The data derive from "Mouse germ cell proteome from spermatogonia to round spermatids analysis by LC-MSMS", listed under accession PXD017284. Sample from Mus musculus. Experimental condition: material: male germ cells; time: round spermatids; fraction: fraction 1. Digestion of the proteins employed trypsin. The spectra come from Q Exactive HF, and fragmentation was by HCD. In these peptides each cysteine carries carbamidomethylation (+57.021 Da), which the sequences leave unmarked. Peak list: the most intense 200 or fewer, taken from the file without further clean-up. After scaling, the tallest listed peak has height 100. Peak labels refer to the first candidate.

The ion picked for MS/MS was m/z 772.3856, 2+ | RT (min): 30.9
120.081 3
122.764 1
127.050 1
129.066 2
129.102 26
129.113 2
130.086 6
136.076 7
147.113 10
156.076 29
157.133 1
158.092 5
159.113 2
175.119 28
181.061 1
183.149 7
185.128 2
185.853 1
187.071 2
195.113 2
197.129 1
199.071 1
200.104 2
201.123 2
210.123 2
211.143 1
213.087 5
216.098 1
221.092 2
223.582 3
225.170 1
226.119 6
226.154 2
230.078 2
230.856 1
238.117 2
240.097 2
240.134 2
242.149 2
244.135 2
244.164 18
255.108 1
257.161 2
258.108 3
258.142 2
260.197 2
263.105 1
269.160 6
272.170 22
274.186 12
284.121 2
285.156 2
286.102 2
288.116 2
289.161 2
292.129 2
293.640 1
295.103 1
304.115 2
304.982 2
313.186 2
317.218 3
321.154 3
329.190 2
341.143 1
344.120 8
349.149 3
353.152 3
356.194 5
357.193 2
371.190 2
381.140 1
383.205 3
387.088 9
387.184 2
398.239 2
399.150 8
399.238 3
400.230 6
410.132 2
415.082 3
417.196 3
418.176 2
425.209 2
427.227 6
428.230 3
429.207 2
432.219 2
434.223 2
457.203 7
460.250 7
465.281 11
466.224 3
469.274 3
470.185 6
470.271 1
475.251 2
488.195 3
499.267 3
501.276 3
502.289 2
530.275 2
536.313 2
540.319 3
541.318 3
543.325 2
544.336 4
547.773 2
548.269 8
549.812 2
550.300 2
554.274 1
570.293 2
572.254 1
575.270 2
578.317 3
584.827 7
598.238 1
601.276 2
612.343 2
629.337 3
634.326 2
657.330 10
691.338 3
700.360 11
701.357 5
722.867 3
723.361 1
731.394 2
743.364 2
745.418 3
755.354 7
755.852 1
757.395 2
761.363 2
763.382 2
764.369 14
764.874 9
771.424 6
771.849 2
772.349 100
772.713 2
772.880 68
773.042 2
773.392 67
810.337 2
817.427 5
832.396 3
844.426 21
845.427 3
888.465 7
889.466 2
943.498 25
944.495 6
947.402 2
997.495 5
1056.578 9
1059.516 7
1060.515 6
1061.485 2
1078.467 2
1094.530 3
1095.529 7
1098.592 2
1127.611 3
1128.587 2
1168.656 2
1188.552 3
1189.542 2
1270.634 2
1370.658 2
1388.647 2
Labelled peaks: 175.119: y1, 400.230: y3, 501.276: y4, 629.337: y5, 757.395: y6, 844.426: y7, 943.498: y8, 1056.578: y9, 1127.611: y10, 488.195: b5, 601.276: b6, 158.092: y1-NH3, 383.205: y3-NH3, 213.087: b2-H2O, 284.121: b3-H2O, 399.150: b4-H2O, 470.185: b5-H2O, 763.382: precursor-H2O^2+, 258.108: internal AN[Deamidated]A, 288.116: internal TAN[Deamidated], 371.190: internal AN[Deamidated]AI, 129.113: imm(R), 845.427: y7 iso1, 944.495: y8 iso1
Best candidate: ETAN[Deamidated]AIVSQQTPQR (98%)
Mods: deamidation on N4
Chemical formula: C63H106N20O25
Precursor error: -4.6 ppm
Matched intensity: 17%
Cleavages seen: 9 of 13
Neutral mass: 1542.757 Da